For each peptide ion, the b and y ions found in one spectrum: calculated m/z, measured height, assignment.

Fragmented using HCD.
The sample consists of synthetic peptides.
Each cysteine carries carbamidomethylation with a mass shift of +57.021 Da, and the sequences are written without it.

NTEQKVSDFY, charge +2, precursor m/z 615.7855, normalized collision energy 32
182.08 100 y1
216.10 47 b2
329.15 31 y2
345.14 11 b3
473.20 10 b4
525.25 5 b9^2
700.36 14 b6
758.37 19 y6
787.39 7 b7
886.43 16 y7
902.42 41 b8
1015.47 12 y8
1049.49 10 b9

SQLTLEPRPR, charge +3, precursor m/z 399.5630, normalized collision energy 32
175.12 7 y1
214.64 1 y3^2
216.10 33 b2
263.17 100 y4^2
272.17 12 y2
327.69 5 y5^2
329.18 1 b3
384.23 18 y6^2
428.27 1 y3
434.75 59 y7^2
491.30 88 y8^2
525.33 21 y4
555.32 2 y9^2
654.37 5 y5
767.45 6 y6
868.50 3 y7

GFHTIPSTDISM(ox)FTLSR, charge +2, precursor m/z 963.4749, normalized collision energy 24
175.12 1 y1
262.15 1 y2
342.16 8 b3
375.24 1 y3
443.20 19 b4
556.29 45 b5
653.34 1 b6
685.83 1 y12^2
742.38 1 y13^2
857.42 2 y7
861.43 11 y15^2
934.96 2 y16^2
956.45 2 b9
970.50 2 y8
1069.53 1 b10
1085.53 1 y9
1186.58 1 y10
1273.61 2 y11
1370.66 100 y12
1483.75 7 y13
1584.79 7 y14

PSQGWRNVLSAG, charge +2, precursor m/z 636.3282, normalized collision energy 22
147.08 4 y2
185.09 10 b2
234.11 24 y3
313.15 8 b3
347.19 13 y4
463.24 37 b8^2
519.78 93 b9^2
544.29 7 y10^2
556.25 7 b5
563.29 100 b10^2
598.81 78 b11^2
712.35 5 b6
716.40 8 y7
902.48 7 y8
925.46 20 b8
959.51 21 y9
1038.55 37 b9
1087.56 16 y10
1125.58 5 b10
1174.60 13 y11

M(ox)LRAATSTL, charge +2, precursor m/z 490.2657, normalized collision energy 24
132.10 66 y1
233.15 70 y2
261.13 3 b2
320.18 14 y3
330.68 12 b6^2
360.21 5 y7^2
374.19 9 b7^2
417.23 6 b3
421.23 5 y4
424.72 12 b8^2
559.30 24 b5
660.35 62 b6
719.40 14 y7
747.38 84 b7
848.43 100 b8